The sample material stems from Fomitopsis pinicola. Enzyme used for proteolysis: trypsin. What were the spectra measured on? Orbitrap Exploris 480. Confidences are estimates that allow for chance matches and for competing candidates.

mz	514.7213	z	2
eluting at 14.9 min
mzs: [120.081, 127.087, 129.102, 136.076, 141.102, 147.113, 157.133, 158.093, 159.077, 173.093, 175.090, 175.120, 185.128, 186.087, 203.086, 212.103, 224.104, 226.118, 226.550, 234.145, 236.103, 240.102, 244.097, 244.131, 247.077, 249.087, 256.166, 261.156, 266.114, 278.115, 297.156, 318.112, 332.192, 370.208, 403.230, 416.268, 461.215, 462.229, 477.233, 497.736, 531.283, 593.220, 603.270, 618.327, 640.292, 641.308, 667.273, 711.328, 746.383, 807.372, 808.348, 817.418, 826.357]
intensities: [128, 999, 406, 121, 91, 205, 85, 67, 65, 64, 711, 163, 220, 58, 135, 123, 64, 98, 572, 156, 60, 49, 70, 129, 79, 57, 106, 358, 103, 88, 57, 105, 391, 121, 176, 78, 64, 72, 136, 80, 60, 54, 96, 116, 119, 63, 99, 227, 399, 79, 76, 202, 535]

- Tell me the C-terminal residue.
  Lysine, i.e. K.

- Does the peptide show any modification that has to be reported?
  The answer is no.

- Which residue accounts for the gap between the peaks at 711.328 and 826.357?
  With a residue mass of 115.027, aspartate (D) matches the gap of 115.029.

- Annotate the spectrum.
  y1 (147.113), y2 (234.145), y4 (477.233), y5 (640.292), y6 (711.328), y7 (826.357), b2 (203.086), b3 (318.112), y1-H2O (129.102), y7-H2O (808.348), a2 (175.090), Imm-Y (136.076)

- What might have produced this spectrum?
  AMDAYNESK [99%]

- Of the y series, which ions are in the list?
  y1, y2, y4, y5, y6 and y7.

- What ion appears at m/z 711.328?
  The peak at m/z 711.328 is the ion y6, which here means the last 6 residues (AYNESK), charge 1+.

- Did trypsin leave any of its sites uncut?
  Zero missed sites.

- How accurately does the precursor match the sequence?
  The computed m/z is 514.7213; the error is therefore 0.0 ppm.